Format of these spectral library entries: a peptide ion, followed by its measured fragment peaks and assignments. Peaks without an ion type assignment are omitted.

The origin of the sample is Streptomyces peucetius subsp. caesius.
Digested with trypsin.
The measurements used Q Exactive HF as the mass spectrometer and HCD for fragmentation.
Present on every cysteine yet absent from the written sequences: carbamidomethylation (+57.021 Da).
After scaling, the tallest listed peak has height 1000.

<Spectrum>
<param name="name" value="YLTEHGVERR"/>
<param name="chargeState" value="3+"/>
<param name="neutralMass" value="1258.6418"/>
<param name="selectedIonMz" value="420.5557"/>
<moz>110.072 112.087 136.076 157.109 166.114 175.119 195.088 249.160 277.154 331.221 368.697 377.210 414.882 423.202 432.727 441.731 483.249 483.744 492.255 539.795 540.289 548.797 599.326 616.354 736.381</moz>
<rel_int>268 62 1000 24 25 282 38 292 39 57 79 206 18 20 20 67 31 52 449 32 57 203 51 50 25</rel_int>
<ann>"H immonium" "R-NH3 immonium" "Y immonium" "y1-H2O" "y2++" "y1" "int. HG" "a2" "b2" "y2" "y6-NH3++" "y6++" "parent-NH3+++" "int. EHGV" "y7-H2O++" "y7++" "y8-H2O++" "y8-NH3++" "y8++" "y9-H2O++" "y9-NH3++" "y9++" "y5-NH3" "y5" "y6-NH3"</ann>
</Spectrum>
Assignment confidence: 0.99

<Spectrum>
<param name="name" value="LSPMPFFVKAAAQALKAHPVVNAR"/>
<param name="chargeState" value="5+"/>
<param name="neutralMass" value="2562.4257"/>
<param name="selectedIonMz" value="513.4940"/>
<moz>185.092 197.129 200.103 201.105 201.124 209.104 217.134 228.171 229.101 245.129 267.149 271.140 295.144 328.198 337.199 360.198 392.197 396.730 450.284 459.268 491.264 496.294 548.995 552.836 558.336 588.355 619.363 631.039 643.873 652.382 655.389 680.059 687.900 690.395 712.415 712.747 723.421 758.938 759.441 792.449 822.988 863.487 872.515 946.059 991.582 1104.661 1175.696</moz>
<rel_int>46 73 40 728 192 82 447 46 228 476 69 55 97 322 73 113 395 65 47 492 122 82 126 73 181 120 54 128 60 40 1000 92 94 45 142 220 146 237 257 294 201 295 81 50 130 49 40</rel_int>
<ann>"int. SP" "int. PV" "int. AQ" "int. PM-CO" "b2" "int. AH" "int. PF-CO" "int. VK" "int. PM" "int. PF" "int. FF-CO" "int. AAQ" "int. FF" "y6++" "int. KAH" "y3" "int. PFF" "y7++" "int. LKAH" "y4" "int. PFFV" "y9++" "y16+++" "y10++" "y5" "y11++" "int. PFFVK" "y18+++" "y12-NH3++" "y12++" "y6" "y19+++" "y13++" "int. PFFVKA" "y20+++" "y20+++ iso1" "y14++" "y15++" "y15++ iso1" "y7" "y16++" "y8" "y17++" "y18++" "y9" "y10" "y11"</ann>
</Spectrum>
Assignment confidence: 0.99

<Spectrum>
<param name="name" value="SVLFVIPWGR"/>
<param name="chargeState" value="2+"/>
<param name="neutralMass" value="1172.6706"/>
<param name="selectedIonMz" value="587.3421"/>
<moz>86.097 112.088 120.081 158.093 159.092 159.113 175.119 183.149 185.165 187.108 211.144 213.160 219.149 232.142 233.164 247.144 261.160 282.181 284.139 300.192 360.228 401.196 419.266 429.249 447.260 497.264 498.247 515.273 628.357 727.426 874.494 987.579</moz>
<rel_int>815 30 393 47 36 938 187 62 81 822 36 39 72 50 250 116 429 79 82 388 176 43 39 101 96 37 190 1000 535 738 654 231</rel_int>
<ann>"L/I immonium" "R-NH3 immonium" "F immonium" "y1-NH3" "W immonium" "a2" "y1" "int. IP-CO" "int. VL-CO" "b2" "int. IP" "int. VL" "int. FV-CO" "y2" "int. LF-CO" "int. FV" "int. LF" "b3-H2O" "int. PW" "b3" "int. VLF" "y3-NH3" "a4" "b4-H2O" "b4" "y4-H2O" "y4-NH3" "y4" "y5" "y6" "y7" "y8"</ann>
</Spectrum>
Assignment confidence: 0.99